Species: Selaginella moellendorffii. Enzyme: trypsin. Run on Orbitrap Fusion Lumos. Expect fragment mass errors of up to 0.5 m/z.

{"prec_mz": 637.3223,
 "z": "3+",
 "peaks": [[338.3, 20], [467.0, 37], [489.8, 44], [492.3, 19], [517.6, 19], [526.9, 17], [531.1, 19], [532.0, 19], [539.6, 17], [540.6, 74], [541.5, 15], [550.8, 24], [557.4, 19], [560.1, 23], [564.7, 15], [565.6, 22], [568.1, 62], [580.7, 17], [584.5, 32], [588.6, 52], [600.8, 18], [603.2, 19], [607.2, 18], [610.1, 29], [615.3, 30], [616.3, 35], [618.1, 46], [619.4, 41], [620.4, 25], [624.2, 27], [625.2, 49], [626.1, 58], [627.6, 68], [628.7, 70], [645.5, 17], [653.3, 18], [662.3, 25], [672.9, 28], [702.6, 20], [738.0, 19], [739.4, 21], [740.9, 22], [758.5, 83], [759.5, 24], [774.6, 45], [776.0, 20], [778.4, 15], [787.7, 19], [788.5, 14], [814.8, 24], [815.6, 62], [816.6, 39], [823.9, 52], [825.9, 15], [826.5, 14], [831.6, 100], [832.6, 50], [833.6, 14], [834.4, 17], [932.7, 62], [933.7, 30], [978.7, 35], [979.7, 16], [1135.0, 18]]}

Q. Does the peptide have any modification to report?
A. Yes. Reportable: oxidation on M2 and oxidation to kynurenine on W12.

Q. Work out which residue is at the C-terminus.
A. Arginine, written R.

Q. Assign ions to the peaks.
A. 338.3 [y2 +YR], 584.5 [y4 +FV], 774.6 [y5 +W(kyn)], 831.6 [y6 +G], 932.7 [y7 +T], 467.0 [y7^2], 662.3 [y11^2], 588.6 [b5], 645.5 [b6 +G], 758.5 [b7 +L], 815.6 [b8 +G], 978.7 [b9 +Y], 489.8 [b9^2], 540.6 [b10^2 +T], 560.1 [b11-H2O^2], 759.5 [b7 isotope], 816.6 [b8 isotope], 933.7 [y7 isotope], 979.7 [b9 isotope]

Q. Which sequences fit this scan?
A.
* VM(ox)ELVGLGYTGW(kyn)FVYR, probability 0.85

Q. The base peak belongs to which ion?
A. Peak m/z 831.6 -> y6: the last 6 residues (GWFVYR), charge 1+.

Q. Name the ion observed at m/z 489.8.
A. It is b9^2 at m/z 489.8: the first 9 residues (VMELVGLGY), charge 2+.